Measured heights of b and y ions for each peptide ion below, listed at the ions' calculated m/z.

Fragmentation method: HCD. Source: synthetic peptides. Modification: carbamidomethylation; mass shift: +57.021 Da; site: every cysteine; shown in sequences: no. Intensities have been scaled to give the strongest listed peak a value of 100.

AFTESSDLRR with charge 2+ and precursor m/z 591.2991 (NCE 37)
175.119 = 100 (y1+)
219.113 = 83 (b2+)
320.160 = 26 (b3+)
323.685 = 4 (y5++)
331.220 = 3 (y2+)
367.201 = 56 (y6++)
431.723 = 14 (y7++)
444.304 = 48 (y3+)
449.203 = 3 (b4+)
482.246 = 65 (y8++)
555.781 = 44 (y9++)
646.363 = 7 (y5+)
733.395 = 18 (y6+)
738.294 = 3 (b7+)
862.438 = 12 (y7+)
963.485 = 14 (y8+)
1007.479 = 14 (b9+)

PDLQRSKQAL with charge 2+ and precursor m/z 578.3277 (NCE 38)
132.102 = 30 (y1+)
203.139 = 21 (y2+)
213.087 = 100 (b2+)
326.171 = 18 (b3+)
331.198 = 3 (y3+)
413.233 = 31 (b7++)
415.746 = 4 (y7++)
454.230 = 7 (b4+)
472.288 = 14 (y8++)
477.262 = 54 (b8++)
512.780 = 33 (b9++)
529.801 = 4 (y9++)
546.325 = 3 (y5+)
610.331 = 20 (b5+)
697.363 = 12 (b6+)
702.426 = 19 (y6+)
825.458 = 76 (b7+)
830.484 = 38 (y7+)
943.568 = 57 (y8+)
953.516 = 13 (b8+)
1024.553 = 8 (b9+)
1058.595 = 84 (y9+)

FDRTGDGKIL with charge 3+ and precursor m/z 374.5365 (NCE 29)
132.102 = 46 (y1+)
210.106 = 6 (b3++)
245.186 = 53 (y2+)
260.629 = 3 (b4++)
263.103 = 6 (b2+)
273.168 = 1 (y5++)
346.654 = 3 (b6++)
373.281 = 4 (y3+)
419.204 = 12 (b3+)
430.253 = 13 (y8++)
430.302 = 12 (y4+)
439.212 = 4 (b8++)
487.767 = 100 (y9++)
495.754 = 12 (b9++)
520.251 = 3 (b4+)
545.329 = 4 (y5+)
577.273 = 6 (b5+)
602.351 = 3 (y6+)
692.300 = 19 (b6+)
749.321 = 21 (b7+)
877.416 = 13 (b8+)

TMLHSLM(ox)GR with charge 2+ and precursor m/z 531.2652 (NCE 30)
175.119 = 14 (y1+)
232.140 = 3 (y2+)
233.095 = 65 (b2+)
346.180 = 9 (b3+)
358.679 = 100 (y6++)
379.176 = 4 (y3+)
415.221 = 70 (y7++)
480.741 = 24 (y8++)
483.238 = 17 (b4+)
492.260 = 16 (y4+)
570.270 = 9 (b5+)
579.292 = 91 (y5+)
716.351 = 68 (y6+)
829.435 = 35 (y7+)

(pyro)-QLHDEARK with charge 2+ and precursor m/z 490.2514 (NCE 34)
147.113 = 16 (y1+)
362.182 = 54 (b3+)
374.251 = 20 (y3+)
378.193 = 53 (y6++)
417.199 = 11 (b7++)
477.209 = 21 (b4+)
503.294 = 30 (y4+)
606.252 = 8 (b5+)
618.321 = 100 (y5+)
833.390 = 6 (b7+)

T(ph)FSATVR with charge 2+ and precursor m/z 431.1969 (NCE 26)
175.119 = 24 (y1+)
274.187 = 16 (y2+)
329.090 = 6 (b2+)
340.690 = 13 (y6++)
375.235 = 100 (y3+)
446.272 = 58 (y4+)
533.304 = 97 (y5+)
680.373 = 38 (y6+)

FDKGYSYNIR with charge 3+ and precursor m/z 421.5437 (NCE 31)
175.119 = 31 (y1+)
263.103 = 5 (b2+)
288.203 = 30 (y2+)
391.198 = 4 (b3+)
402.246 = 100 (y3+)
448.219 = 7 (b4+)
500.764 = 7 (y8++)
558.278 = 7 (y9++)
565.309 = 46 (y4+)
611.282 = 6 (b5+)
652.341 = 33 (y5+)
698.314 = 15 (b6+)
815.405 = 11 (y6+)
872.426 = 42 (y7+)

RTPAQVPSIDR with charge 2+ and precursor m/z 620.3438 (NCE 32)
175.119 = 100 (y1+)
258.156 = 12 (b2+)
290.146 = 3 (y2+)
327.190 = 2 (b6++)
403.230 = 2 (y3+)
426.246 = 4 (b4+)
491.769 = 6 (y9++)
533.288 = 2 (b10++)
542.293 = 4 (y10++)
554.305 = 11 (b5+)
587.315 = 20 (y5+)
653.373 = 31 (b6+)
686.383 = 5 (y6+)
750.426 = 2 (b7+)
814.442 = 5 (y7+)
837.458 = 9 (b8+)
885.479 = 5 (y8+)
950.542 = 6 (b9+)
982.532 = 45 (y9+)
1065.569 = 74 (b10+)
1083.579 = 29 (y10+)

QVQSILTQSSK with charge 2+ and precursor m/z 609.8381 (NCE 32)
147.113 = 9 (y1+)
228.134 = 30 (b2+)
234.145 = 15 (y2+)
321.177 = 34 (y3+)
356.193 = 8 (b3+)
443.225 = 2 (b4+)
449.235 = 22 (y4+)
496.275 = 2 (y9++)
550.283 = 73 (y5+)
556.309 = 1 (b5+)
663.367 = 100 (y6+)
776.451 = 30 (y7+)
863.483 = 75 (y8+)
991.542 = 57 (y9+)
1090.610 = 5 (y10+)